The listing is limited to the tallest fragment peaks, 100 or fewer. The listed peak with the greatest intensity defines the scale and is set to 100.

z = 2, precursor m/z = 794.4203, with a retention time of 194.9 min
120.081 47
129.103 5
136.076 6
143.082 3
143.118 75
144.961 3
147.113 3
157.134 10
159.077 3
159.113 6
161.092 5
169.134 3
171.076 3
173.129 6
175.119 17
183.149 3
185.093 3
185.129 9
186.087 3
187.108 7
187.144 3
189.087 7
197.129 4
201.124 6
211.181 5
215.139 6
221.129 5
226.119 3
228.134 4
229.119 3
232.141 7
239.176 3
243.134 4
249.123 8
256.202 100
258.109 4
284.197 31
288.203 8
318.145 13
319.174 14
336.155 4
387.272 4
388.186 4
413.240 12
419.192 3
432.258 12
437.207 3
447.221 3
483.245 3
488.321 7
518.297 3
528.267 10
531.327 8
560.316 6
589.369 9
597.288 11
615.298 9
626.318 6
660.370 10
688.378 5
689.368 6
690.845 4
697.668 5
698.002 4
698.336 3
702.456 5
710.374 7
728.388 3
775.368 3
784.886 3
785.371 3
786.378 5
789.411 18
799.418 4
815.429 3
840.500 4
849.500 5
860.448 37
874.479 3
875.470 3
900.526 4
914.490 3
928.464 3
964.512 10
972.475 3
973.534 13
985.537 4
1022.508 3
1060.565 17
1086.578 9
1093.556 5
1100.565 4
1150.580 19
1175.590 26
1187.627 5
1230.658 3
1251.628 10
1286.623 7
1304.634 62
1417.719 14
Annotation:
175.12,y1
232.14,y2
319.17,y3
432.26,y4
531.33,y5
660.37,y6
789.41,y7
860.45,y8
973.53,y9
1060.57,y10
1175.59,y11
1304.63,y12
1417.72,y13
284.20,b2
413.24,b3
528.27,b4
615.30,b5
728.39,b6
799.42,b7
928.46,b8
1286.62,y12-H2O
597.29,b5-H2O
710.37,b6-H2O
143.12,a1
256.20,a2
157.13,internal LA-CO
173.13,internal SL-CO
185.13,internal LA
201.12,internal SL
215.14,internal LE-CO
229.12,internal EV
243.13,internal LE
Putative IDs:
1. [Carbamidomethyl]-LLEDSLAEEVLSGR (moderate)
Precursor neutral mass: 1586.826 Da

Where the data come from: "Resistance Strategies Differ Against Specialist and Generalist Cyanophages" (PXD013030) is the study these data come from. Conditions of this sample: organism: Synechococcus; treatment: cyanophage infection. Digested with trypsin. Acquired on Q Exactive with HCD.